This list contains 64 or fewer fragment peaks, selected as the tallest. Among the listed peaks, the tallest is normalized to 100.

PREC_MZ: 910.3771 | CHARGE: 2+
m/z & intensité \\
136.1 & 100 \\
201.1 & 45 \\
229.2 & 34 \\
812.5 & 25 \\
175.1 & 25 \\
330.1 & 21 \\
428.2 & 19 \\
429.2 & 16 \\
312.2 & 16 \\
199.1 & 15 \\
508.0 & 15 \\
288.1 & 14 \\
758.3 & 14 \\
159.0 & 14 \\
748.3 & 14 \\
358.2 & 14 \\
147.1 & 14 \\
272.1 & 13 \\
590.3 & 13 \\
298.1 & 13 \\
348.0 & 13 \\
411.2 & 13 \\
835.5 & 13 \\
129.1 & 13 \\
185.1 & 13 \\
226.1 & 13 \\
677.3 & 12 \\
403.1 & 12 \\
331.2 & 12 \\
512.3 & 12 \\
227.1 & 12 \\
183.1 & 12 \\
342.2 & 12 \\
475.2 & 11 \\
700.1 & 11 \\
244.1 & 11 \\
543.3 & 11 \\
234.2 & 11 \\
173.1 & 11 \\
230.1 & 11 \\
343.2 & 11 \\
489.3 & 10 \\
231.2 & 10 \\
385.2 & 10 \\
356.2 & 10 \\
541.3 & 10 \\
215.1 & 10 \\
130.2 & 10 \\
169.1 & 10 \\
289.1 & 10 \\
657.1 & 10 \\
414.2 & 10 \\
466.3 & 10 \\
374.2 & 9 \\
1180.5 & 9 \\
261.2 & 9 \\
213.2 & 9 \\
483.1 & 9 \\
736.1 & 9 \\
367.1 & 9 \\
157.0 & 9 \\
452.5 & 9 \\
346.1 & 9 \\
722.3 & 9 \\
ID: DLISLSEESASDS(+79.97)GDSK, strong or DLISLSEESAS(+79.97)DSGDSK, very weak
Too few site-determining ions to place the modification firmly.
Chemical formula: C69H115N18O37P; Bonds covered: 5 of 16; From protein: Large subunit GTPase 1 homolog (Lsg1, Q3UM18); Taxon: Mus musculus; Observed mass: 1818.740 Da; Stretches of unproven order: D1-L2, S4-E7, E8-D15
Peaks accounted for, assuming the first: 147.1 (y1+); 234.2 (y2+); 229.2 (b2+); 342.2 (b3+); 758.3 (b7+); 129.1 (y1-H2O+); 475.2 (y5-H3PO4+); 590.3 (y6-H3PO4+); 677.3 (y7-H3PO4+); 748.3 (y8-H3PO4+); 835.5 (y9-H3PO4+); 1180.5 (y12-H3PO4+); 411.2 (b4-H2O+); 201.1 (a2+)

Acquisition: The sample was prepared from Mus musculus. The peptides were measured on Orbitrap Fusion Lumos. Expect fragment mass errors of up to 0.5 m/z.